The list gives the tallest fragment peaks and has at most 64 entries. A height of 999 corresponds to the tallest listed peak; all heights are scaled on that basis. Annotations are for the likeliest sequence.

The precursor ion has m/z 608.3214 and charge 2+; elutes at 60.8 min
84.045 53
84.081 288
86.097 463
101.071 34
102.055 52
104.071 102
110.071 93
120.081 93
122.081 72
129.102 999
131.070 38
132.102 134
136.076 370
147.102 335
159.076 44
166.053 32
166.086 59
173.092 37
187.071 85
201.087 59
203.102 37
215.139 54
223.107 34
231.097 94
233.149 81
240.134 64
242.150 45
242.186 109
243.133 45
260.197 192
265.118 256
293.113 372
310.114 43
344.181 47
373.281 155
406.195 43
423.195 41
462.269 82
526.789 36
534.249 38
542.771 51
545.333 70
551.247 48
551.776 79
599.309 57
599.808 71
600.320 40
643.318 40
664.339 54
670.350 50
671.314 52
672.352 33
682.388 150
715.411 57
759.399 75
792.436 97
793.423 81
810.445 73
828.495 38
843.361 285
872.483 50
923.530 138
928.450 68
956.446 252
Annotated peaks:
132.102: y(1)
260.197: y(2)
373.281: y(3)
545.333: y(5)
682.388: y(6)
810.445: y(7)
923.530: y(8)
462.269: y(8) 2+
526.789: y(9) 2+
293.113: b(2)
406.195: b(3)
671.314: b(5)
843.361: b(7)
956.446: b(8)
542.771: b(9) 2+
242.186: y(2)-H2O
792.436: y(7)-H2O
793.423: y(7)-NH3
265.118: a(2)
643.318: a(5)
928.450: a(8)
599.808: parent-NH3 2+
215.139: internal EI-CO
242.150: internal IQ
243.133: internal EI
310.114: internal HGD
84.045: immonium E-H2O
84.081: immonium K-NH3
86.097: immonium L/I
101.071: immonium Q
102.055: immonium E
110.071: immonium H
136.076: immonium Y
Sequence: YEIQHGDLKL
P(correct): 99%
Other contenders: -
Modified residues: none
Elemental formula: C55H86N14O17
Error: -1.1 ppm
Intensity explained: 59%
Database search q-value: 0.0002
Taxon: Homo sapiens
Observed mass: 1214.628 Da

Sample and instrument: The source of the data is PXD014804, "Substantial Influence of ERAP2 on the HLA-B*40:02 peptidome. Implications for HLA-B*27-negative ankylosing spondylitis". Organism: Homo sapiens. Sample conditions: strain: HMy2.C1R transfected with HLA-B*40:02; material: B lymphoblastoid cells; extract: HLA class I-bound peptides (W6/32 immunoaffinity, acid elution). Keep in mind that nobody digested this sample with a protease before measuring it. Instrument: Q Exactive, HCD.